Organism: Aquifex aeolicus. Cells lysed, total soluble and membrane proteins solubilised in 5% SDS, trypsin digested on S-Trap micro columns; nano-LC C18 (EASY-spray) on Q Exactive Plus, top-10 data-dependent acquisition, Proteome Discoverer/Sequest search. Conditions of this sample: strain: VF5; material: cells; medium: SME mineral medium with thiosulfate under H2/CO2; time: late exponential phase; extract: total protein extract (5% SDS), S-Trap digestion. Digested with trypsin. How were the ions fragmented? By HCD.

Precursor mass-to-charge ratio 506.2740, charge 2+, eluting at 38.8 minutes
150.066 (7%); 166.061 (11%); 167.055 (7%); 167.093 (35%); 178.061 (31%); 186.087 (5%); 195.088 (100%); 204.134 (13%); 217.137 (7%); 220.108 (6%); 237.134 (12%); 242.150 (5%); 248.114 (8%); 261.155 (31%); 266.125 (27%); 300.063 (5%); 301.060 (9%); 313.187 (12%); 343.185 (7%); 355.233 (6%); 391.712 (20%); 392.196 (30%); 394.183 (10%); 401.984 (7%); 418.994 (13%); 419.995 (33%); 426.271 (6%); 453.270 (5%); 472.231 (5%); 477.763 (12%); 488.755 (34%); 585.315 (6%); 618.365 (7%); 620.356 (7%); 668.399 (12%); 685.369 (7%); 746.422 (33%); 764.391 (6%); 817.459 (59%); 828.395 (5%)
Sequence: GHAGAIIMGGK
Estimated confidence: confident
Alternatives: none found
Modified residues: none
Chemical formula: C43H74N14O12S
Calculated monoisotopic mass: 1010.5331 Da
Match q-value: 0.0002
Source protein: Succinate--CoA ligase [ADP-forming] subunit alpha (sucD, O67547)
Species: Aquifex aeolicus
Neutral mass: 1010.533 Da
Cleavage: one end was not made by the enzyme
Residues whose order the peaks leave open: G4-A5, G10-K11
Assignments: {"a(2)": 167.093, "b(2)": 195.088, "y(2)": 204.134, "GAI internal": 242.150, "b(3)-H2O": 248.114, "y(3)": 261.155, "b(3)": 266.125, "AGAI internal": 313.187, "GAII internal": 355.233, "y(4)": 392.196, "b(5)": 394.183, "y(10)++": 477.763, "y(6)": 618.365, "b(7)": 620.356, "y(8)": 746.422, "y(9)": 817.459}